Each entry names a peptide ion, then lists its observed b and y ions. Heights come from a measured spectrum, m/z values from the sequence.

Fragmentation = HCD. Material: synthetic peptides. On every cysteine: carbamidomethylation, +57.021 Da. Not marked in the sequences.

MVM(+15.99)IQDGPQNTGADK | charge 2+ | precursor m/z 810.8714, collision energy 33
147.11	10 (y(1))
231.12	35 (b(2))
262.14	14 (y(2))
333.18	5 (y(3))
378.15	100 (b(3))
390.20	21 (y(4))
491.24	29 (b(4))
491.25	29 (y(5))
605.29	23 (y(6))
619.29	3 (b(5))
733.35	2 (y(7))
830.40	23 (y(8))
887.42	66 (y(9))
1002.45	57 (y(10))
1130.50	24 (b(10))
1130.51	24 (y(11))
1243.59	27 (y(12))
1390.63	7 (y(13))

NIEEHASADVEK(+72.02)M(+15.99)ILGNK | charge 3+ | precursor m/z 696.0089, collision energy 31
131.08	13 (y(2)(2+))
147.11	49 (y(1))
228.13	81 (b(2))
261.16	38 (y(2))
318.18	100 (y(3))
431.26	63 (y(4))
446.25	28 (y(7)(2+))
484.21	26 (b(9)(2+))
544.35	72 (y(5))
598.26	32 (b(11)(2+))
623.28	23 (b(5))
691.38	28 (y(6))
694.32	41 (b(6))
696.86	18 (y(12)(2+))
698.32	5 (b(12)(2+))
732.37	7 (y(13)(2+))
771.84	14 (b(13)(2+))
781.35	11 (b(7))
852.38	11 (b(8))
865.42	3 (y(15)(2+))
891.50	30 (y(7))
913.44	9 (b(16)(2+))
967.41	72 (b(9))
1020.54	33 (y(8))
1066.48	25 (b(10))
1195.52	9 (b(11))

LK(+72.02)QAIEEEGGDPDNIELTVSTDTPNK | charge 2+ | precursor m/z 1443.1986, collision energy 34
261.16	13 (y(2))
314.21	90 (b(2))
358.21	95 (y(3))
442.27	74 (b(3))
459.26	58 (y(4))
513.30	86 (b(4))
574.28	12 (y(5))
626.39	24 (b(5))
675.33	13 (y(6))
755.43	17 (b(6))
762.36	100 (y(7))
861.43	44 (y(8))
884.47	18 (b(7))
962.46	60 (b(17)(2+))
962.48	60 (y(9))
1075.56	45 (y(10))
1204.61	37 (y(11))
1643.81	57 (y(15))
1815.86	13 (y(17))

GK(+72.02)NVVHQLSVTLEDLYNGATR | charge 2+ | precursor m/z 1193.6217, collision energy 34
175.12	22 (y(1))
258.14	69 (b(2))
276.17	5 (y(2))
347.20	3 (y(3))
372.19	93 (b(3))
404.23	15 (y(4))
471.26	63 (b(4))
518.27	13 (y(5))
570.32	16 (b(5))
681.33	17 (y(6))
707.38	37 (b(6))
794.42	100 (y(7))
835.44	34 (b(7))
908.96	10 (y(16)(2+))
909.44	26 (y(8))
948.53	15 (b(8))
1035.56	3 (b(9))
1038.49	13 (y(9))
1151.57	23 (y(10))
1252.62	53 (y(11))
1351.69	28 (y(12))
1438.72	75 (y(13))
1551.80	74 (y(14))
1592.83	3 (b(14))
1679.86	38 (y(15))
1816.92	47 (y(16))
1915.99	12 (y(17))

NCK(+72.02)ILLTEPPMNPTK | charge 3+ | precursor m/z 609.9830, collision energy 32
147.11	15 (y(1))
248.16	2 (y(2))
344.18	17 (y(6)(2+))
345.21	12 (y(3))
392.70	48 (y(7)(2+))
459.26	12 (y(4))
590.30	7 (y(5))
687.35	33 (y(6))
777.43	1 (y(13)(2+))
784.40	100 (y(7))
790.89	1 (b(13)(2+))
841.42	2 (b(14)(2+))
913.44	5 (y(8))
1014.49	2 (y(9))

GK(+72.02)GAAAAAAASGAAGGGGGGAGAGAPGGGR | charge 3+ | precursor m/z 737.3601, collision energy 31
175.12	10 (y(1))
222.12	4 (y(5)(2+))
232.14	1 (y(2))
258.14	9 (b(2))
289.16	2 (y(3))
315.17	7 (b(3))
335.68	3 (b(8)(2+))
346.18	6 (y(4))
371.20	28 (b(9)(2+))
406.72	13 (b(10)(2+))
443.24	100 (y(5))
457.24	10 (b(5))
478.74	2 (b(12)(2+))
499.74	1 (y(14)(2+))
514.26	30 (b(13)(2+))
514.27	30 (y(6))
528.28	16 (b(6))
571.29	71 (y(7))
578.29	1 (b(15)(2+))
599.31	11 (b(7))
635.31	1 (b(17)(2+))
642.33	12 (y(8))
663.82	1 (b(18)(2+))
670.35	23 (b(8))
692.33	1 (b(19)(2+))
699.35	76 (y(9))
720.84	3 (b(20)(2+))
735.35	1 (y(21)(2+))
741.39	19 (b(9))
756.36	4 (b(21)(2+))
770.39	23 (y(10))
770.86	3 (y(22)(2+))
812.43	11 (b(10))
827.41	18 (y(11))
884.42	18 (b(25)(2+))
884.43	18 (y(12))
899.46	5 (b(11))
941.45	6 (y(13))
956.48	13 (b(12))
998.48	14 (y(14))
1027.52	6 (b(13))
1055.50	9 (y(15))
1098.55	4 (b(14))
1112.52	41 (y(16))
1183.56	12 (y(17))
1212.60	3 (b(16))
1311.61	2 (y(19))
1398.65	3 (y(20))
1440.68	1 (b(20))
1469.68	1 (y(21))
1511.72	1 (b(21))

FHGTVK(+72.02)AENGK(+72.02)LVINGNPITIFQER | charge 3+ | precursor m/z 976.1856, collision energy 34
175.12	34 (y(1))
285.13	17 (b(2))
304.16	6 (y(2))
397.21	8 (y(6)(2+))
432.22	9 (y(3))
502.28	6 (y(8)(2+))
542.27	10 (b(5))
579.29	31 (y(4))
657.33	18 (b(11)(2+))
692.37	14 (y(5))
713.87	11 (b(12)(2+))
742.39	16 (b(6))
793.42	45 (y(6))
813.43	13 (b(7))
906.50	13 (y(7))
907.51	5 (y(15)(2+))
942.47	13 (b(8))
962.50	6 (b(17)(2+))
1003.56	100 (y(8))
1056.51	11 (b(9))
1113.53	22 (b(10))
1117.60	16 (y(9))
1174.62	42 (y(10))
1174.63	42 (b(21)(2+))
1288.66	62 (y(11))
1313.65	33 (b(11))
1401.75	34 (y(12))
1426.73	21 (b(12))
1500.82	12 (y(13))
1525.80	9 (b(13))
1638.89	6 (b(14))

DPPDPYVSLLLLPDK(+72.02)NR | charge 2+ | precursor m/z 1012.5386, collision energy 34
175.12	21 (y(1))
213.09	57 (b(2))
289.16	5 (y(2))
310.14	56 (b(3))
425.17	18 (b(4))
489.28	64 (y(3))
522.22	5 (b(5))
604.30	4 (y(4))
685.28	2 (b(6))
701.36	100 (y(5))
784.35	16 (b(7))
814.44	48 (y(6))
871.38	5 (b(8))
927.53	52 (y(7))
955.03	8 (y(16)(2+))
984.47	10 (b(9))
1040.61	44 (y(8))
1097.55	10 (b(10))
1153.69	23 (y(9))
1210.64	6 (b(11))
1240.73	88 (y(10))
1323.72	3 (b(12))
1339.79	29 (y(11))
1502.86	9 (y(12))
1599.91	62 (y(13))
1714.94	3 (y(14))
1811.99	11 (y(15))

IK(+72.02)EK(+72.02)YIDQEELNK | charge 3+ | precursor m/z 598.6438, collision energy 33
147.11	14 (y(1))
261.16	39 (y(2))
314.21	50 (b(2))
322.19	14 (b(4)(2+))
374.24	24 (y(3))
380.70	1 (y(6)(2+))
403.72	3 (b(5)(2+))
438.21	2 (y(7)(2+))
443.25	43 (b(3))
503.28	25 (y(4))
517.77	1 (b(7)(2+))
632.33	35 (y(5))
643.37	96 (b(4))
646.32	1 (b(9)(2+))
760.38	27 (y(6))
806.43	52 (b(5))
875.41	100 (y(7))
919.51	7 (b(6))
988.49	16 (y(8))
1034.54	2 (b(7))
1151.56	2 (y(9))

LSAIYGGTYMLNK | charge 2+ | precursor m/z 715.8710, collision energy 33
147.11	41 (y(1))
201.12	20 (b(2))
261.16	34 (y(2))
272.16	61 (b(3))
374.24	20 (y(3))
385.24	8 (b(4))
505.28	25 (y(4))
548.31	100 (b(5))
668.34	13 (y(5))
769.39	6 (y(6))
826.41	23 (y(7))
883.43	69 (y(8))
1046.50	98 (y(9))
1159.58	12 (y(10))
1230.62	9 (y(11))

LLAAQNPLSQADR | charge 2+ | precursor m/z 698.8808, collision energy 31
175.12	41 (y(1))
227.18	68 (b(2))
290.15	4 (y(2))
298.21	45 (b(3))
345.18	1 (y(6)(2+))
361.18	18 (y(3))
369.25	11 (b(4))
393.71	9 (y(7)(2+))
450.73	3 (y(8)(2+))
489.24	13 (y(4))
497.31	7 (b(5))
514.76	3 (y(9)(2+))
550.28	2 (y(10)(2+))
576.27	24 (y(5))
585.80	1 (y(11)(2+))
611.35	3 (b(6))
642.34	1 (y(12)(2+))
689.36	11 (y(6))
786.41	100 (y(7))
821.49	1 (b(8))
900.45	47 (y(8))
908.52	1 (b(9))
1028.51	37 (y(9))
1099.55	24 (y(10))
1107.62	1 (b(11))
1170.59	35 (y(11))
1283.67	1 (y(12))

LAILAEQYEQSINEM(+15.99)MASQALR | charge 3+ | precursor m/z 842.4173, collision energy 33
175.12	100 (y(1))
185.13	45 (b(2))
288.20	15 (y(2))
298.21	26 (b(3))
359.24	14 (y(3))
574.33	15 (y(5))
645.37	20 (y(6))
776.41	38 (y(7))
923.44	12 (y(8))

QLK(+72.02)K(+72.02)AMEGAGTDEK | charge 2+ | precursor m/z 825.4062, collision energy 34
147.11	100 (y(1))
242.15	30 (b(2))
276.16	50 (y(2))
442.27	55 (b(3))
677.31	83 (y(7))
761.38	38 (y(13)(2+))
806.35	30 (y(8))
937.39	51 (y(9))
1008.43	92 (y(10))
1208.55	41 (y(11))